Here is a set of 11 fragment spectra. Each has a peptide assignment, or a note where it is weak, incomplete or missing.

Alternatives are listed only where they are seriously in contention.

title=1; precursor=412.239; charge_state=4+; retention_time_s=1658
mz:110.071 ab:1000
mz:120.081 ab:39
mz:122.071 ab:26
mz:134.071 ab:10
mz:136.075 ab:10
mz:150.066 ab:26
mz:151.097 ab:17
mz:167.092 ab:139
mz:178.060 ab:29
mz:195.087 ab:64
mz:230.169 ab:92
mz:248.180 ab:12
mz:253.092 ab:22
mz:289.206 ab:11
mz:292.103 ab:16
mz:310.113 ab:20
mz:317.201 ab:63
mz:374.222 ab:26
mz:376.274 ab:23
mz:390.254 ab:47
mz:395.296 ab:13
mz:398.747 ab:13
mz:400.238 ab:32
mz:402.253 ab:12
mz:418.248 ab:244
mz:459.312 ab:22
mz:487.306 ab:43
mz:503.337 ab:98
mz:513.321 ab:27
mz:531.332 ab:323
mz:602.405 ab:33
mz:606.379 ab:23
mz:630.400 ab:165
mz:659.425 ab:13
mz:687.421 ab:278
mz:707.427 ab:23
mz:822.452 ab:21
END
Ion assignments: 110.071: immonium H, 120.081: immonium F, 167.092: int. GH-CO, 195.087: int. GH, 230.169: intact tag, 253.092: int. HD, 289.206: a1, 310.113: int. GHD, 317.201: b1, 376.274: y1, 390.254: a2, 400.238: b2-H2O, 418.248: b2, 459.312: y2, 503.337: a3, 513.321: b3-H2O, 531.332: b3, 602.405: a4, 606.379: y3, 630.400: b4, 659.425: a5, 687.421: b5, 707.427: y4, 822.452: y5
Possible sequences:
* [TMT6plex]-STLVGHDTFT[Dehydrated]K[TMT6plex] (85%)
* [TMT6plex]-STLVGHDT[Dehydrated]FTK[TMT6plex] (5%)
The peaks do not settle the modification site.
Mods: a TMT 6/10/11-plex tag on the N-terminus, dehydration on T10 and a TMT 6/10/11-plex tag on K11
Elemental formula: C69[13C]8H122N16[15N]2O21
Calculated monoisotopic mass: 1644.9241 Da
From protein: Streptavidin (P22629)
Position in protein: 146-156
Species: Streptomyces avidinii

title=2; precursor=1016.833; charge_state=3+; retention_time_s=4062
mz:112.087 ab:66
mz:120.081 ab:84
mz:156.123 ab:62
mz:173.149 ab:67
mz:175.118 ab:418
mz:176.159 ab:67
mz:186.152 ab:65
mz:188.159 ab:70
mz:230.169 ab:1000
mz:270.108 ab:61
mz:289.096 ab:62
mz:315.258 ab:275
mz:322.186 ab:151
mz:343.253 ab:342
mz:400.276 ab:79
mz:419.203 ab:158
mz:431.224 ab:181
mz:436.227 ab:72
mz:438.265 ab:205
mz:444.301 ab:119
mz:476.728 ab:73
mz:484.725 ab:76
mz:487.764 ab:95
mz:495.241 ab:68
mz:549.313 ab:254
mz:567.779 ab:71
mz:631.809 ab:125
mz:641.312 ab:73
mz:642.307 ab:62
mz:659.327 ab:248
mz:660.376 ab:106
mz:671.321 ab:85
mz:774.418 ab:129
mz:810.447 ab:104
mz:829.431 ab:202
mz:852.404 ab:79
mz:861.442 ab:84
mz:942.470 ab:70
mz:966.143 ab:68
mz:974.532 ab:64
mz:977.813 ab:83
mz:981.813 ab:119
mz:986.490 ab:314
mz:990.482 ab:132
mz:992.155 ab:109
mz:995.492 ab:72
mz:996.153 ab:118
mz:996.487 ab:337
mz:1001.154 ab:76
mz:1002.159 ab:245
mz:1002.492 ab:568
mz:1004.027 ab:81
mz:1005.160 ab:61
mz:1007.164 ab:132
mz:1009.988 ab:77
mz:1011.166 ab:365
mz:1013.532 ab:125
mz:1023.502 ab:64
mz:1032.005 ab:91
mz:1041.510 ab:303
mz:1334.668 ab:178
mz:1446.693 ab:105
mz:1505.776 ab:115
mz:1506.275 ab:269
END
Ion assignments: 112.087: immonium R-NH3, 120.081: immonium F, 175.118: y1, 230.169: intact tag, 315.258: a1, 322.186: y2, 343.253: b1, 419.203: y3-NH3, 436.227: y3, 444.301: b2, 549.313: y4, 659.327: y12-NH3++, 660.376: b4, 774.418: b5, 986.490: b7, 1011.166: prec-NH3+++, 1032.005: y16++, 1334.668: y12
Possible sequences:
* [TMT6plex]-ITSENPDEGFK[TMT6plex]PSSGTVQELNFR, carrying a calcium ion in place of two protons (+37.947 Da) at an undetermined site (40%)

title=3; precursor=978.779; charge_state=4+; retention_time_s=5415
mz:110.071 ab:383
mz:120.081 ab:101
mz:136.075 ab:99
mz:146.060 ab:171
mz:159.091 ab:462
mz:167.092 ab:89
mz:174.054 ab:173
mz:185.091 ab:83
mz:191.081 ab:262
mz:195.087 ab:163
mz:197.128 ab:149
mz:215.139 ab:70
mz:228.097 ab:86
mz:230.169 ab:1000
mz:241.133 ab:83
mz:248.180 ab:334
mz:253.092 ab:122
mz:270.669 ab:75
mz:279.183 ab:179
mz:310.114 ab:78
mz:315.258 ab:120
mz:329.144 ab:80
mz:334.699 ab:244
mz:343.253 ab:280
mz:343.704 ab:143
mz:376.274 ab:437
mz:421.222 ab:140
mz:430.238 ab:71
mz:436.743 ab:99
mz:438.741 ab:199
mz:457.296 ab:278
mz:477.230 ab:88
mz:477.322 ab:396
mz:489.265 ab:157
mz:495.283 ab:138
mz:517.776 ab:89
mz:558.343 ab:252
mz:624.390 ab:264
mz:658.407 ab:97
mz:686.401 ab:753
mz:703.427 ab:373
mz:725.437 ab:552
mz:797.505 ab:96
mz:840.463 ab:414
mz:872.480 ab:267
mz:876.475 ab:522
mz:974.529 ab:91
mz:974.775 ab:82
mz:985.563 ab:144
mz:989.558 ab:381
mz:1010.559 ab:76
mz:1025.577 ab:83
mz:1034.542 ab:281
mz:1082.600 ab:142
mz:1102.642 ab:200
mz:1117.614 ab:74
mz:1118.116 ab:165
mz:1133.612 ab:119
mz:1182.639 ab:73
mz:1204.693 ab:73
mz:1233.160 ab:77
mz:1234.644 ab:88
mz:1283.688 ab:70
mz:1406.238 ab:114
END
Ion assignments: 110.071: immonium H, 120.081: immonium F, 159.091: immonium W, 167.092: int. GH-CO, 195.087: int. GH, 197.128: int. LT-H2O, 215.139: int. LT, 230.169: intact tag, 253.092: int. HD, 310.114: int. GHD, 315.258: a1, 343.253: b1, 376.274: y1, 457.296: b2, 477.322: y2, 489.265: y6++, 517.776: y7++, 558.343: b3, 624.390: y3, 658.407: a4, 686.401: b4, 725.437: y4, 840.463: y5, 876.475: b5, 974.529: prec-NH3++++, 974.775: prec-NH3++++ iso1, 989.558: b6, 1034.542: y7, 1102.642: b7, 1117.614: y16++, 1118.116: y16++ iso1, 1133.612: y8
Possible sequences:
* [TMT6plex]-INTQW[Trp->Kynurenin]LLTSGTTEANAWK[TMT6plex]STLVGHDTFTK[TMT6plex] (90%)
Mods: a TMT 6/10/11-plex tag on the N-terminus, oxidation to kynurenine on W5, a TMT 6/10/11-plex tag on K18 and a TMT 6/10/11-plex tag on K29
Elemental formula: C167[13C]12H282N41[15N]3O53
Calculated monoisotopic mass: 3911.1038 Da
From protein: Streptavidin (P22629)
Position in protein: 128-156
Species: Streptomyces avidinii

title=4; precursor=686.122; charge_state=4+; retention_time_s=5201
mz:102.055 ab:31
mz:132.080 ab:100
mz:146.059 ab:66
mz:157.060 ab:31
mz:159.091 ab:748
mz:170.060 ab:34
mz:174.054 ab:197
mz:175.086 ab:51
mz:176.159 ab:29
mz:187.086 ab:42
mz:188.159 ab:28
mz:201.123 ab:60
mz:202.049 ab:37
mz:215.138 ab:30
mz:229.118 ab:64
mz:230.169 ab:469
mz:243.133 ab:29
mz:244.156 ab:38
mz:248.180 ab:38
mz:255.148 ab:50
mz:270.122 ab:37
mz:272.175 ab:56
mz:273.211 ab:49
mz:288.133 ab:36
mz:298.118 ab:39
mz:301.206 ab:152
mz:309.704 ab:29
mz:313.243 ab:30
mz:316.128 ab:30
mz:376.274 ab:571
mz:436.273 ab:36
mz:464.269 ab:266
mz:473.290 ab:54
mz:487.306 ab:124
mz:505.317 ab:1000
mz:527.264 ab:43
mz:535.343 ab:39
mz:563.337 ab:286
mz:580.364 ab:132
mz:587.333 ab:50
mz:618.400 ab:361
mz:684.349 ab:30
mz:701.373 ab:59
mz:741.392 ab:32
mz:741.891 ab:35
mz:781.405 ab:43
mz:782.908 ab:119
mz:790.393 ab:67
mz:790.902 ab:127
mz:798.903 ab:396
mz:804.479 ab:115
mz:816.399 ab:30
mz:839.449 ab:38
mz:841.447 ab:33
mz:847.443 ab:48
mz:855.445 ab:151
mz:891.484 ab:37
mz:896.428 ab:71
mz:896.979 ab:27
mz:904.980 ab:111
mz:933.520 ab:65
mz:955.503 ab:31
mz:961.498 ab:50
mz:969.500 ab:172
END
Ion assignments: 102.055: immonium E, 159.091: immonium W, 201.123: int. DL-CO, 215.138: int. LE-CO, 229.118: int. DL, 230.169: intact tag, 243.133: int. LE, 244.156: y2-H2O++, 273.211: a1, 288.133: int. EW-CO, 298.118: int. EW-H2O, 301.206: b1, 309.704: y3++, 316.128: int. EW, 376.274: y1, 436.273: a2, 464.269: b2, 473.290: int. K[TMT6plex]D, 487.306: y2-H2O, 505.317: y2, 535.343: a3, 563.337: b3, 587.333: int. NK[TMT6plex]D, 618.400: y3, 701.373: int. DNNK[TMT6plex], 741.392: b8++, 741.891: b8++ iso1, 781.405: b4, 790.393: b9-NH3++, 790.902: b9-NH3++ iso1, 798.903: b9++, 804.479: y4, 855.445: b10++, 896.428: b5, 904.980: b11++, 933.520: y5, 969.500: b12++
Possible sequences:
* [TMT6plex]-AYVW[Dioxidation]DNNK[TMT6plex]DLVEWLEK[TMT6plex] (90%)
Mods: a TMT 6/10/11-plex tag on the N-terminus, dioxidation on W4, a TMT 6/10/11-plex tag on K8 and a TMT 6/10/11-plex tag on K16
Elemental formula: C118[13C]12H196N25[15N]3O36
Calculated monoisotopic mass: 2740.4681 Da
From protein: Acetyl-CoA carboxylase 1 (Acaca, Q5SWU9)
Position in protein: 2260-2275
Species: Mus musculus

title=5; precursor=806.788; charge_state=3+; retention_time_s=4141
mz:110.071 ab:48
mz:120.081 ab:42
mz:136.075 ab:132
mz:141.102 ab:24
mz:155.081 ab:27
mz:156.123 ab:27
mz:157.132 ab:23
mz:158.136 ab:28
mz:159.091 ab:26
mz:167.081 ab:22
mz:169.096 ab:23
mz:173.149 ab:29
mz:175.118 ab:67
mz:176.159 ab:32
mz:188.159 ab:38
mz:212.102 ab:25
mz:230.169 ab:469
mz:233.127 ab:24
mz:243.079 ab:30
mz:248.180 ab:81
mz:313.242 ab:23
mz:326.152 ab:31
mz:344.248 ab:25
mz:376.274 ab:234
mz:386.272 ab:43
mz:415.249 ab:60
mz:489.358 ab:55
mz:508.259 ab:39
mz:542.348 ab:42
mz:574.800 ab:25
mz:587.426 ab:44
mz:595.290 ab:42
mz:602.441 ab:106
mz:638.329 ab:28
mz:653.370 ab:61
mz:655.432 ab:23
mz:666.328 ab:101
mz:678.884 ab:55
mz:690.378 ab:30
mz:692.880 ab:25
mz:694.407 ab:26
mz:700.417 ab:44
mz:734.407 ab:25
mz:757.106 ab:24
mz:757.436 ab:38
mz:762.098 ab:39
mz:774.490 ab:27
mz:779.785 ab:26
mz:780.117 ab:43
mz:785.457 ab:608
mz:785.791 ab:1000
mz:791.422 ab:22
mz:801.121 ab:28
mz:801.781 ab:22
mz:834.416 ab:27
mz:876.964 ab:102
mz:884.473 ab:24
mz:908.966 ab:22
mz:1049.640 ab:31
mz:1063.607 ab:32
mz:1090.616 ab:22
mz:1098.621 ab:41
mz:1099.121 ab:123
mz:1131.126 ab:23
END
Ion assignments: 136.075: immonium Y, 230.169: intact tag, 376.274: y1, 489.358: y2, 587.426: b1, 602.441: y3, 692.880: b8++, 774.490: y5, 785.457: prec-CH4SO+++, 785.791: prec-CH4SO+++ iso1, 801.121: prec-NH3+++, 908.966: b12++
Possible sequences:
* [TMT6plex]-K[TMT6plex]AYVEANQM[Oxidation]LGDLIK[TMT6plex], carrying a sodium ion in place of a proton (+21.982 Da) at an undetermined site (40%)

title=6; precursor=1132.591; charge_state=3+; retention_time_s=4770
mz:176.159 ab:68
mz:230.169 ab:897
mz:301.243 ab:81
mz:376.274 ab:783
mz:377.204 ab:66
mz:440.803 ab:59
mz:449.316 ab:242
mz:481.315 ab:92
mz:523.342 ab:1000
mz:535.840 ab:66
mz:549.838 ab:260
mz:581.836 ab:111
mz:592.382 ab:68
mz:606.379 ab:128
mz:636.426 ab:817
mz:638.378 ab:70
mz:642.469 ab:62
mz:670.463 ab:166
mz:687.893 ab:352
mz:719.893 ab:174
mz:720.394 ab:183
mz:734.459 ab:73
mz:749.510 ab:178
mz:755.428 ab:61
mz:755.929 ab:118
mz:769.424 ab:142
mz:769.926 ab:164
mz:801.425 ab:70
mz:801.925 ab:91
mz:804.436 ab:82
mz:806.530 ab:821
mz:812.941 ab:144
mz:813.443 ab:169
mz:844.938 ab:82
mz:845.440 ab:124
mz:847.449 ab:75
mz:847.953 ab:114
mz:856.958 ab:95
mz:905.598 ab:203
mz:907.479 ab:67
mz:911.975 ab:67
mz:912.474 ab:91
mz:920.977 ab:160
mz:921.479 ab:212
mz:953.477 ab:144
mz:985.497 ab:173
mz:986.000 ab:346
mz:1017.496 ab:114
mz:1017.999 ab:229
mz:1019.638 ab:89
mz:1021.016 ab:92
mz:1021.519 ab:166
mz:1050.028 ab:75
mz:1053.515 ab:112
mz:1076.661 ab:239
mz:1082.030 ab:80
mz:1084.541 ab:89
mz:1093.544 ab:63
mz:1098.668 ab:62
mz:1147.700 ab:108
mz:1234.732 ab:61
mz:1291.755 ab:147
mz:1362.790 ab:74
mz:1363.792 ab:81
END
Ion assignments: 230.169: intact tag, 376.274: y1, 523.342: y2, 636.426: y3, 749.510: y4, 801.425: b8++, 801.925: b8++ iso1, 806.530: y5, 844.938: b9++, 845.440: b9++ iso1, 905.598: y6, 1017.496: b12++, 1017.999: b12++ iso1, 1019.638: y7, 1076.661: y8, 1147.700: y9, 1234.732: y10, 1291.755: y11, 1362.790: y12, 1363.792: y12 iso1
Possible sequences:
* [TMT6plex]-MK[TMT6plex]PLWIMY[Phospho]SSEEAGSAGNVGIIFK[TMT6plex] (80%)

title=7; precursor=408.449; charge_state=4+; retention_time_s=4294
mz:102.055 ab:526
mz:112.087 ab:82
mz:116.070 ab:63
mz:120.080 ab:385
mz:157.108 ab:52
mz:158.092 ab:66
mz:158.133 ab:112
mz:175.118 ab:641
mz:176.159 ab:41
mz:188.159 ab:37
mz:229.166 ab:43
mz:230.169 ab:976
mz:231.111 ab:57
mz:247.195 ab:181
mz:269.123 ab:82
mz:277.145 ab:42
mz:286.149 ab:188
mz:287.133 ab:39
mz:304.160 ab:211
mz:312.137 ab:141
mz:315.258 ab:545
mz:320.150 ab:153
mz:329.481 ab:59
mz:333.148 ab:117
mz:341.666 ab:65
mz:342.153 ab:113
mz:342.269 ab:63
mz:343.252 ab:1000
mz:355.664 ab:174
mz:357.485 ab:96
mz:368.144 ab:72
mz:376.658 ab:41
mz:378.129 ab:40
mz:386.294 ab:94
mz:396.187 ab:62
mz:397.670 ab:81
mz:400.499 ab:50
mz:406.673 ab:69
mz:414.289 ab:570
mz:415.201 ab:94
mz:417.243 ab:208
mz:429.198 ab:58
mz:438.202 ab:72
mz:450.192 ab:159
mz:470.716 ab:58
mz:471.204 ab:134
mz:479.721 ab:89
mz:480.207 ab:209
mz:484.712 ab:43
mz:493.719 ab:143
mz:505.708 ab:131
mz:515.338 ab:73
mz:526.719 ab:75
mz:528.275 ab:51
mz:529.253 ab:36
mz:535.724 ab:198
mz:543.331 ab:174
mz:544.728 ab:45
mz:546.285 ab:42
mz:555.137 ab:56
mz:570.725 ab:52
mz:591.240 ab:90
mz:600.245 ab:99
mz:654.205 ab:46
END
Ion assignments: 102.055: immonium E, 112.087: immonium R-NH3, 120.080: immonium F, 157.108: y1-H2O, 158.092: y1-NH3, 175.118: y1, 230.169: intact tag, 286.149: y2-H2O, 287.133: y2-NH3, 304.160: y2, 315.258: a1, 343.252: b1, 386.294: a2, 397.670: y6-H2O++, 406.673: y6++, 414.289: b2, 417.243: y3, 471.204: y7-H2O++, 480.207: y7++, 515.338: a3, 528.275: y4-H2O, 529.253: y4-NH3, 535.724: y8-H2O++, 543.331: b3, 544.728: y8++, 546.285: y4, 600.245: y9-H2O++
Possible sequences:
* [TMT6plex]-IAEEFEVELER, carrying a calcium ion in place of two protons (+37.947 Da) at an undetermined site (90%)

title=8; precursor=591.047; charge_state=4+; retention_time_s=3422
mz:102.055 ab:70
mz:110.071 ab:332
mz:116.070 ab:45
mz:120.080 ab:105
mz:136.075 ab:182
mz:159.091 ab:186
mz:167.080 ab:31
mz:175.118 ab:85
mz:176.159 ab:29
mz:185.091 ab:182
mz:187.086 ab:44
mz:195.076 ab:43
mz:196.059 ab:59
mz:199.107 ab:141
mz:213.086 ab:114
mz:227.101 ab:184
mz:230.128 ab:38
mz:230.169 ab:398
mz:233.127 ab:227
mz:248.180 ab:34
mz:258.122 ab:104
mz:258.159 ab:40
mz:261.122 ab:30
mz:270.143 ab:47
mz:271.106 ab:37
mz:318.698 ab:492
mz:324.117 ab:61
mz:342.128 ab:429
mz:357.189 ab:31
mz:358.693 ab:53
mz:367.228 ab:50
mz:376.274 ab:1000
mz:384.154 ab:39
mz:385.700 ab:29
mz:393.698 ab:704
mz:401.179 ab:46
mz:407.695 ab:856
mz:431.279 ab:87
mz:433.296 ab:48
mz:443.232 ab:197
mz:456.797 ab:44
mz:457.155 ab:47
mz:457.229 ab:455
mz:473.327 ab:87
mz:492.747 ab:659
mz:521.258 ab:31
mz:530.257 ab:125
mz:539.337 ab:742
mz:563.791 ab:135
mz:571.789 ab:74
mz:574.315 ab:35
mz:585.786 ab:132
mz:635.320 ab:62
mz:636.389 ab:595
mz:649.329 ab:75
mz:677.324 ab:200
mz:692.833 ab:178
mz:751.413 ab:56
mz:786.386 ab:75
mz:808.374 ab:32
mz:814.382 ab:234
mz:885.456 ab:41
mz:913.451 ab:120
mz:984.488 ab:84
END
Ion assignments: 102.055: immonium E, 110.071: immonium H, 120.080: immonium F, 136.075: immonium Y, 159.091: immonium W, 185.091: int. DP-CO, 199.107: int. PE-CO, 213.086: int. DP, 227.101: int. PE, 230.128: int. AW-CO, 230.169: intact tag, 233.127: int. PY-CO, 258.122: int. AW, 261.122: int. PY, 318.698: y3++, 324.117: int. DPE-H2O, 342.128: int. DPE, 357.189: int. VAW, 367.228: b1, 376.274: y1, 401.179: int. WVD, 407.695: b4++, 457.155: int. DPED, 457.229: b5++, 492.747: b6++, 530.257: b2, 539.337: y2, 585.786: b7++, 635.320: b8++, 636.389: y3, 649.329: a3, 677.324: b3, 692.833: b9++, 751.413: y4, 786.386: a4, 814.382: b4, 885.456: a5, 913.451: b5, 984.488: b6
Possible sequences:
* [TMT6plex]-HM[Dioxidation]FHVAWVDPEDPYK[TMT6plex] (90%)
Mods: a TMT 6/10/11-plex tag on the N-terminus, dioxidation on M2 and a TMT 6/10/11-plex tag on K15
Elemental formula: C104[13C]8H159N23[15N]2O29S
Calculated monoisotopic mass: 2360.1665 Da
From protein: Acetyl-CoA carboxylase 1 (Acaca, Q5SWU9)
Position in protein: 1731-1745
Species: Mus musculus

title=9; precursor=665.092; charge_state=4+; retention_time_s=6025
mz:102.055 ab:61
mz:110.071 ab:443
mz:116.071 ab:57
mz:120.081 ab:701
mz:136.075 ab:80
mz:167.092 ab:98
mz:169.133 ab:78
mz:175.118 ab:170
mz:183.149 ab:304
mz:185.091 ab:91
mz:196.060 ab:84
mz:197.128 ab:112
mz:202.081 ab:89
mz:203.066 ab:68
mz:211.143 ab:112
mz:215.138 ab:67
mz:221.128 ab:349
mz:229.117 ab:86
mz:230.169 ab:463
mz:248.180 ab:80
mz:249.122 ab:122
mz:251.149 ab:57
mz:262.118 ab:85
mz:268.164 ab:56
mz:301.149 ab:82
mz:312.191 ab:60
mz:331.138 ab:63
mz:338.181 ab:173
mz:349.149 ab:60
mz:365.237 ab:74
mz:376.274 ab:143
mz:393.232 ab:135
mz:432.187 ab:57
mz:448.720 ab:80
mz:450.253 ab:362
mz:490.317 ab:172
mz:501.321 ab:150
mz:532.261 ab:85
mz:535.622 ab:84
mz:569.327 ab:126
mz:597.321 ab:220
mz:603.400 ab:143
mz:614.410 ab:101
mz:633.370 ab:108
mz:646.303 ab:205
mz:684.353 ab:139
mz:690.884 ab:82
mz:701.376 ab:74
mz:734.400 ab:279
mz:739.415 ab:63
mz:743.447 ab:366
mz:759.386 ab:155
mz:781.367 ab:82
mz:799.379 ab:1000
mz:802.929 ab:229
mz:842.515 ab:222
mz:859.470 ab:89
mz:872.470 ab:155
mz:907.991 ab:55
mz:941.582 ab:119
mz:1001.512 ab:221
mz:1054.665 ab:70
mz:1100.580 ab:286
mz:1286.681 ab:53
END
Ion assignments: 102.055: immonium E, 110.071: immonium H, 120.081: immonium F, 136.075: immonium Y, 175.118: y1, 183.149: int. PL-CO, 197.128: int. LT-H2O, 202.081: int. NS, 203.066: int. SD, 211.143: int. PL, 215.138: int. LT, 221.128: int. TF-CO, 229.117: int. VE, 230.169: intact tag, 249.122: int. TF, 262.118: int. FN, 301.149: int. NSV, 312.191: int. PLT, 331.138: int. FNS-H2O, 338.181: y2, 349.149: int. FNS, 365.237: a1, 393.232: b1, 450.253: b2, 532.261: y3, 569.327: a3, 597.321: b3, 646.303: y4, 684.353: b4, 759.386: y5, 781.367: b5-H2O, 799.379: b5, 872.470: y6, 1001.512: y7, 1100.580: y8, 1286.681: y10
Possible sequences:
* [TMT6plex]-YGFSDPLTFNSVVELINH[Carbamidomethyl]YR (90%)
Mods: a TMT 6/10/11-plex tag on the N-terminus and carbamidomethylation on H18
Elemental formula: C120[13C]4H182N29[15N]O35
Calculated monoisotopic mass: 2656.3488 Da
From protein: Phosphatidylinositol 3-kinase regulatory subunit alpha (Pik3r1, P26450)
Position in protein: 390-409
Species: Mus musculus

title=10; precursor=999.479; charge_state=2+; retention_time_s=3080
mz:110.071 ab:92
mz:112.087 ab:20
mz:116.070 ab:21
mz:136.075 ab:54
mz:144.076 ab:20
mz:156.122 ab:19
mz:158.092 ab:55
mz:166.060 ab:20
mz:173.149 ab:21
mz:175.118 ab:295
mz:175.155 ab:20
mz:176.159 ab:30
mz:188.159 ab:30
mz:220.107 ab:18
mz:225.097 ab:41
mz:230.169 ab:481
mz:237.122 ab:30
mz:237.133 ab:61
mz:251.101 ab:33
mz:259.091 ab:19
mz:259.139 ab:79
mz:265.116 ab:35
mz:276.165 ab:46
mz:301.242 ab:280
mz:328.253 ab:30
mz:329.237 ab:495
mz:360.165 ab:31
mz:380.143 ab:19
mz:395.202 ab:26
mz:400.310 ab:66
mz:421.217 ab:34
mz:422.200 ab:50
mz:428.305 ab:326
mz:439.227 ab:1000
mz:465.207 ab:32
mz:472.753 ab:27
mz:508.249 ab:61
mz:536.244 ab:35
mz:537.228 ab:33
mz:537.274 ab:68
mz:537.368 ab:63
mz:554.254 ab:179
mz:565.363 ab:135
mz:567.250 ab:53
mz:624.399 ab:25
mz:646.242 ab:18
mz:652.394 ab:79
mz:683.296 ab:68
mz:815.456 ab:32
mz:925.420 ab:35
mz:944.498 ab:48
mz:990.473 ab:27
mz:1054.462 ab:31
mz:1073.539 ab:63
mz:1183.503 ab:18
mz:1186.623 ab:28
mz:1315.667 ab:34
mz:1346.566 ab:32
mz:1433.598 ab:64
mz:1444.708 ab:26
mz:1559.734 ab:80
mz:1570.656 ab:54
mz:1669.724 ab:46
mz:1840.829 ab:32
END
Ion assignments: 110.071: immonium H, 112.087: immonium R-NH3, 136.075: immonium Y, 158.092: y1-NH3, 175.118: y1, 225.097: int. HS, 230.169: intact tag, 237.122: int. YT-CO, 237.133: int. VH, 251.101: int. SY, 259.091: int. EE, 259.139: y2-NH3, 265.116: int. YT, 276.165: y2, 301.242: a1, 329.237: b1, 380.143: int. SYE, 400.310: a2, 421.217: y3-H2O, 422.200: y3-NH3, 428.305: b2, 439.227: y3, 536.244: y4-H2O, 537.228: y4-NH3, 537.274: b7++, 537.368: a3, 554.254: y4, 565.363: b3, 624.399: a4, 652.394: b4, 683.296: y5, 815.456: b5, 925.420: y7, 944.498: b6, 990.473: prec-H2O++, 1054.462: y8, 1073.539: b7, 1183.503: y9, 1186.623: b8, 1315.667: b9, 1346.566: y10, 1433.598: y11, 1444.708: b10, 1559.734: b11, 1570.656: y12, 1669.724: y13
Possible sequences:
* [TMT6plex]-VVHSYEELEEN[Deamidated]YTR (99%)
Mods: a TMT 6/10/11-plex tag on the N-terminus and deamidation on N11
Elemental formula: C85[13C]4H133N20[15N]O31
Calculated monoisotopic mass: 1996.9581 Da

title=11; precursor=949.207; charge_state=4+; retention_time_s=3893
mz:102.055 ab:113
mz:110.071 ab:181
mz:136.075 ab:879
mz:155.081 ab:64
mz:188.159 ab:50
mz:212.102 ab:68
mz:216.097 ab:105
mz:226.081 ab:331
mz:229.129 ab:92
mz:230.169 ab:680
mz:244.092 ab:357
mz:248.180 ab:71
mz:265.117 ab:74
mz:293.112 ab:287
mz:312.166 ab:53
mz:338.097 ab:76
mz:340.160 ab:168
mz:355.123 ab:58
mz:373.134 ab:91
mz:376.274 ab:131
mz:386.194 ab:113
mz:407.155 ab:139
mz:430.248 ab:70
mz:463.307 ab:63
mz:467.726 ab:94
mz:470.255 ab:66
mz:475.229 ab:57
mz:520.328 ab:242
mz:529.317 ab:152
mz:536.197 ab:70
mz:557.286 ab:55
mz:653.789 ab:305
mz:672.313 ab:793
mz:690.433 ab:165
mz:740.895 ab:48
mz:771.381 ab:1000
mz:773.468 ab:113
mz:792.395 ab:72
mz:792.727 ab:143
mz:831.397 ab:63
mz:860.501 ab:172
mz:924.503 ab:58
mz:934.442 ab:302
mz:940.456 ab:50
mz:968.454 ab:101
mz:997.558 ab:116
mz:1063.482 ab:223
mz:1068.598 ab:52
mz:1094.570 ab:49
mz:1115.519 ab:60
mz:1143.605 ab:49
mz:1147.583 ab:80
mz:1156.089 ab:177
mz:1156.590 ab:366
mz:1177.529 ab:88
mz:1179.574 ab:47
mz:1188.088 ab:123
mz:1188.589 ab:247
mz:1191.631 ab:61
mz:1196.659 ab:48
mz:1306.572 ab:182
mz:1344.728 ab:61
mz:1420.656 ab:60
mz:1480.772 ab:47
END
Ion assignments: 102.055: immonium E, 110.071: immonium H, 136.075: immonium Y, 155.081: int. PG, 212.102: int. PGG, 216.097: int. TN, 226.081: int. EN-H2O, 230.169: intact tag, 244.092: int. EN, 265.117: int. YT, 293.112: int. YE, 340.160: int. PGGQ, 355.123: int. ENE-H2O, 373.134: int. ENE, 376.274: y1, 407.155: int. YEN, 463.307: y2, 470.255: b3, 520.328: y3, 536.197: int. YENE, 557.286: b4, 672.313: b5, 690.433: y5, 771.381: b6, 773.468: y6-CH4SO, 792.395: y20+++, 792.727: y20+++ iso1, 860.501: y7-CH4SO, 924.503: y7, 934.442: b7, 997.558: y8-CH4SO, 1063.482: b8, 1068.598: y9-CH4SO, 1156.089: y20-CH4SO++, 1156.590: y20-CH4SO++ iso1, 1177.529: b9, 1179.574: y20-NH3++, 1188.088: y20++, 1188.589: y20++ iso1, 1196.659: y10-CH4SO, 1306.572: b10, 1480.772: y12-CH4SO
Possible sequences:
* [TMT6plex]-S[Dehydrated]GNSDVYENEIPGGQYTNLHFQAHSM[Oxidation]GLGSK[TMT6plex] (35%)

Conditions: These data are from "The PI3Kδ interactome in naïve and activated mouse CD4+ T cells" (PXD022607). The sample was sourced from Mus musculus. Sample conditions: material: CD4+ T cell blasts; extract: streptavidin affinity purification; mixed: p110δ-AviTag vs control pull-down, unstimulated vs TCR-stimulated. Proteolysis: trypsin. Acquisition: HCD on Q Exactive Plus.